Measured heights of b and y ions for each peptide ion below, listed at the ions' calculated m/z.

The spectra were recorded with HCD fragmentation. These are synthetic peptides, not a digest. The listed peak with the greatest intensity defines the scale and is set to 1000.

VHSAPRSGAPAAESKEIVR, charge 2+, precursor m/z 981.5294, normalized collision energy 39
175.119 [570] (y1); 237.135 [1000] (b2); 274.187 [120] (y2); 324.167 [430] (b3); 387.271 [280] (y3); 395.204 [80] (b4); 432.228 [20] (b9^2); 480.754 [20] (b10^2); 516.314 [30] (y4); 550.309 [20] (y10^2)
551.791 [30] (b12^2); 616.313 [60] (b13^2); 644.409 [60] (y5); 648.358 [60] (b6); 659.829 [30] (b14^2); 723.876 [60] (b15^2); 731.441 [260] (y6); 735.390 [30] (b7); 784.431 [170] (y15^2); 788.397 [260] (b16^2)
792.411 [60] (b8); 819.950 [80] (y16^2); 844.939 [60] (b17^2); 860.484 [40] (y7); 863.448 [180] (b9); 931.521 [60] (y8); 931.995 [60] (y18^2); 960.501 [40] (b10); 1031.538 [50] (b11); 1099.611 [360] (y10)
1102.575 [60] (b12); 1170.648 [60] (y11); 1227.669 [140] (y12); 1231.618 [190] (b13); 1314.701 [190] (y13); 1318.650 [50] (b14); 1446.745 [40] (b15); 1575.787 [50] (b16); 1787.940 [30] (b18)

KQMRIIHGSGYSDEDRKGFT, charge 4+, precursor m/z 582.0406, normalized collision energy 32
120.066 [796] (y1); 267.134 [143] (y2); 304.679 [449] (y5^2); 329.197 [41] (b5^2); 362.193 [367] (y6^2); 385.739 [163] (b6^2); 388.201 [41] (b3); 426.714 [816] (y7^2); 452.250 [82] (y4); 453.571 [82] (b12^3)
454.268 [939] (b7^2); 482.779 [286] (b8^2); 484.228 [82] (y8^2); 519.231 [490] (y14^3); 526.295 [163] (b9^2); 527.744 [204] (y9^2); 544.302 [82] (b4); 554.806 [245] (b10^2); 608.352 [102] (y5); 625.304 [82] (b16^3)
636.338 [306] (b11^2); 637.786 [204] (y11^2); 668.002 [286] (b17^3); 679.854 [143] (b12^2); 687.009 [245] (b18^3); 690.334 [673] (y18^3); 709.813 [897] (y13^2); 723.378 [184] (y6); 733.020 [1000] (y19^3); 736.032 [449] (b19^3)
737.367 [612] (b13^2); 770.471 [265] (b6); 778.342 [469] (y14^2); 801.888 [163] (b14^2); 852.421 [143] (y7); 859.402 [143] (b15^2); 907.529 [82] (b7); 967.448 [143] (y8); 1054.480 [143] (y9)

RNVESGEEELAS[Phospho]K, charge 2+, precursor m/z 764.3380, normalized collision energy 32
147.113 [120] (y1); 314.111 [110] (y2); 499.262 [120] (b4); 772.358 [180] (b7); 901.401 [380] (b8); 1030.444 [1000] (b9); 1143.528 [580] (b10); 1214.565 [170] (b11)

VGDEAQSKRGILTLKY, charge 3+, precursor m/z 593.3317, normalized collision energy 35
157.097 [420] (b2); 182.081 [550] (y1); 272.124 [390] (b3); 310.176 [890] (y2); 401.167 [100] (b4); 423.260 [110] (y3); 472.204 [50] (b5); 514.760 [10] (b10^2); 546.350 [20] (y9^2); 571.302 [60] (b11^2)
589.866 [100] (y10^2); 627.844 [80] (b12^2); 637.392 [40] (y5); 653.896 [100] (y11^2); 678.367 [130] (b13^2); 689.414 [240] (y12^2); 734.910 [100] (b14^2); 753.936 [250] (y13^2); 798.957 [90] (b15^2); 807.497 [30] (y7)
811.449 [260] (y14^2); 839.960 [1000] (y15^2); 963.599 [20] (y8); 1091.693 [20] (y9); 1141.596 [20] (b11); 1178.726 [50] (y10); 1254.680 [20] (b12)

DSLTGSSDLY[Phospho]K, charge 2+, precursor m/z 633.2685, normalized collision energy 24
147.113 [30] (y1); 203.066 [120] (b2); 316.150 [190] (b3); 390.142 [70] (y2); 417.198 [320] (b4); 474.219 [30] (b5); 475.697 [130] (y8^2); 503.227 [50] (y3); 532.239 [280] (y9^2); 561.251 [30] (b6)
575.755 [30] (y10^2); 618.253 [60] (y4); 705.286 [170] (y5); 763.310 [10] (b8); 792.318 [240] (y6); 849.339 [970] (y7); 876.395 [10] (b9); 950.387 [1000] (y8); 1063.471 [80] (y9)

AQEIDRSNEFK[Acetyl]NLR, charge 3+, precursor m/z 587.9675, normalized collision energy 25
200.103 [150] (b2); 329.146 [40] (b3); 360.214 [10] (y5^2); 402.246 [20] (y3); 522.241 [10] (b9^2); 572.352 [30] (y4); 603.323 [20] (y9^2); 660.836 [100] (y10^2); 717.378 [250] (y11^2); 719.420 [30] (y5)
781.900 [1000] (y12^2); 845.929 [10] (y13^2)

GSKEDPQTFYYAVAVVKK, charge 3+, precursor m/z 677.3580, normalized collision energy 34
137.081 [180] (b3^2); 145.061 [50] (b2); 147.113 [660] (y1); 273.156 [80] (b3); 275.208 [640] (y2); 307.643 [50] (b6^2); 322.229 [50] (y6^2); 357.747 [50] (y7^2); 371.672 [140] (b7^2); 374.276 [470] (y3)
402.198 [130] (b4); 422.196 [350] (b8^2); 439.279 [110] (y8^2); 473.345 [400] (y4); 495.730 [170] (b9^2); 517.225 [940] (b5); 520.811 [80] (y9^2); 544.382 [710] (y5); 577.262 [210] (b10^2); 614.278 [100] (b6)
643.450 [660] (y6); 714.487 [960] (y7); 742.337 [380] (b7); 757.424 [80] (y13^2); 843.384 [420] (b8); 877.551 [1000] (y8); 990.453 [390] (b9); 1040.614 [680] (y9); 1153.516 [180] (b10); 1187.682 [180] (y10)
1288.730 [110] (y11); 1387.616 [70] (b12)

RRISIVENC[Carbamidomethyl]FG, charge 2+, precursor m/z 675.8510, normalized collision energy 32
223.108 [470] (y2); 313.210 [100] (b2); 313.708 [80] (b5^2); 363.243 [290] (b6^2); 383.138 [250] (y3); 427.764 [1000] (b7^2); 484.785 [470] (b8^2); 497.181 [130] (y4); 564.801 [950] (b9^2); 626.410 [90] (b5)
638.335 [500] (b10^2); 725.478 [110] (b6); 854.521 [280] (b7); 1194.594 [110] (y10)

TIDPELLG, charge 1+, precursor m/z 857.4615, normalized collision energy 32
189.123 [60] (y2); 215.139 [350] (b2); 302.207 [170] (y3); 330.166 [750] (b3); 427.219 [330] (b4); 528.303 [840] (y5); 556.261 [740] (b5); 669.345 [1000] (b6); 782.429 [320] (b7)

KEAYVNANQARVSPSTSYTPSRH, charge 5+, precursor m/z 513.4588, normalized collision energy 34
156.077 [500] (y1); 248.635 [270] (y4^2); 258.145 [140] (b2); 296.160 [10] (b5^2); 299.159 [110] (y5^2); 312.178 [20] (y2); 329.182 [100] (b3); 353.182 [10] (b6^2); 378.184 [20] (y10^3); 380.690 [40] (y6^2)
388.701 [10] (b7^2); 399.210 [100] (y3); 424.206 [50] (y7^2); 440.218 [20] (y12^3); 474.730 [40] (y8^2); 492.245 [580] (b4); 496.263 [1000] (y4); 509.751 [30] (b9^2); 518.246 [20] (y9^2); 566.773 [70] (y10^2)
591.314 [210] (b5); 597.310 [400] (y5); 610.289 [30] (y11^2); 620.310 [20] (y17^3); 623.320 [70] (b11^2); 705.357 [110] (b6); 716.371 [50] (b13^2); 760.374 [210] (y6); 773.392 [50] (y14^2); 776.394 [40] (b7)
837.421 [30] (y15^2); 847.406 [150] (y7); 894.443 [50] (y16^2); 948.453 [30] (y8); 1035.485 [30] (y9)

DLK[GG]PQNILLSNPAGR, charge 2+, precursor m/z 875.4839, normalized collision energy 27
229.118 [10] (b2); 232.140 [20] (y2); 400.230 [100] (y4); 414.240 [10] (y8^2); 471.256 [750] (b3); 514.273 [40] (y5); 601.305 [120] (y6); 640.359 [150] (y12^2); 696.367 [20] (b5); 714.389 [100] (y7)
761.428 [190] (y13^2); 810.410 [10] (b6); 827.473 [160] (y8); 923.495 [40] (b7); 940.557 [50] (y9); 1036.579 [20] (b8); 1054.600 [70] (y10); 1149.663 [20] (b9); 1182.659 [20] (y11); 1236.695 [10] (b10)
1279.712 [1000] (y12); 1350.738 [10] (b11)

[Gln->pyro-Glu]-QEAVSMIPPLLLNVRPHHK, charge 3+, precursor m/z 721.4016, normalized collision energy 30
147.113 [20] (y1); 241.082 [10] (b2); 284.172 [20] (y2); 312.119 [80] (b3); 411.187 [140] (b4); 498.219 [90] (b5); 518.283 [20] (y4); 629.260 [20] (b6); 662.404 [60] (y11^2); 710.930 [1000] (y12^2)
767.472 [110] (y13^2); 832.993 [40] (y14^2); 876.509 [130] (y15^2); 887.496 [20] (y7); 1000.580 [20] (y8); 1113.664 [10] (y9); 1323.801 [20] (y11); 1420.854 [20] (y12)

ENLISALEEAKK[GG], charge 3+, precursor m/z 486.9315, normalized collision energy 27
131.081 [140] (y1^2); 244.093 [460] (b2); 261.156 [170] (y1); 357.177 [330] (b3); 359.690 [50] (y5^2); 389.251 [190] (y2); 416.232 [470] (y6^2); 451.751 [120] (y7^2); 460.288 [410] (y3); 470.261 [70] (b4)
495.267 [480] (y8^2); 551.809 [260] (y9^2); 557.293 [30] (b5); 589.330 [790] (y4); 608.351 [70] (y10^2); 628.330 [140] (b6); 665.372 [10] (y11^2); 718.373 [1000] (y5); 741.414 [40] (b7); 831.457 [360] (y6)
870.457 [10] (b8); 902.494 [140] (y7); 989.526 [240] (y8); 1102.610 [10] (y9)

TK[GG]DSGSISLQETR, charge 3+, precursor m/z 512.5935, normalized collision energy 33
175.119 [90] (y1); 267.138 [30] (y4^2); 276.167 [300] (y2); 323.680 [50] (y5^2); 344.193 [50] (b2); 345.656 [20] (b6^2); 402.198 [20] (b7^2); 405.209 [310] (y3); 445.714 [70] (b8^2); 459.220 [60] (b3)
533.268 [1000] (y4); 546.252 [40] (b4); 603.273 [80] (b5); 646.352 [420] (y5); 690.305 [500] (b6); 733.384 [920] (y6); 803.389 [100] (b7); 846.468 [40] (y7); 890.421 [90] (b8); 1003.505 [10] (b9)